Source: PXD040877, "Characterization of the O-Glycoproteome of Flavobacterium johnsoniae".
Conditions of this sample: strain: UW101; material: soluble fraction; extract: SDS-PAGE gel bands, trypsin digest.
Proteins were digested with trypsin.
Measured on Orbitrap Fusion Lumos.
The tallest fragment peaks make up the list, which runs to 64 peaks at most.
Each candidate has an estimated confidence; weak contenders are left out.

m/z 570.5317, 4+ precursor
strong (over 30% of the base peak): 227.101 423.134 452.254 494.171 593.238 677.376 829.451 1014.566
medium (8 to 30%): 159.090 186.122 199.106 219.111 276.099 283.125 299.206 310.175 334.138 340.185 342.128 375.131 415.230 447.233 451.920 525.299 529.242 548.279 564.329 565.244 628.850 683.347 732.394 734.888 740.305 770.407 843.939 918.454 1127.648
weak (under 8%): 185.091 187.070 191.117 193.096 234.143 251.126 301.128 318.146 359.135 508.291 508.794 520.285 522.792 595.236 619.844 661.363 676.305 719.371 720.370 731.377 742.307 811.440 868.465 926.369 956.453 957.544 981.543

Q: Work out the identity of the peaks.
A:
186.122,internal-GK
187.070,internal-AD
191.117,internal-FA-28
199.106,internal-PE-28
219.111,internal-FA
227.101,internal-PE
276.099,b2
299.206,internal-IGK
301.128,internal-HY
310.175,y2
318.146,internal-M[Oxidation]AV
334.138,internal-FAD
340.185,internal-PEI
342.128,internal-DPE
359.135,b3-64
415.230,y7^2
423.134,b3
447.233,y3
451.920,y12^3
452.254,y12^3 iso1
494.171,b4
520.285,internal-PAITH
525.299,internal-PEIGK
529.242,b5-64
548.279,y4
564.329,y10^2
565.244,a5
593.238,b5
619.844,y11-18^2
628.850,y11^2
661.363,y5
676.305,b6-64
677.376,y12^2
683.347,internal-PAITHY
732.394,y6
734.888,y13^2
740.305,b6
770.407,y14^2
811.440,y7-18
829.451,y7
843.939,y15^2
926.369,b8
957.544,y8
1014.566,y9
1127.648,y10

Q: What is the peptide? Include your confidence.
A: M[Oxidation]QM[Oxidation]AVFADPEIGKPAITHYK, 99%

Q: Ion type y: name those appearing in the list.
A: y2, y3, y4, y5, y6, y7, y8, y9, y10, y11, y12, y13, y14 and y15.

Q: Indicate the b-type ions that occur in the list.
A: b2, b3, b4, b5, b6 and b8.

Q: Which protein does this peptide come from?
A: Pseudouridine synthase (Fjoh_2620, A5FGL6), residues 212 to 231.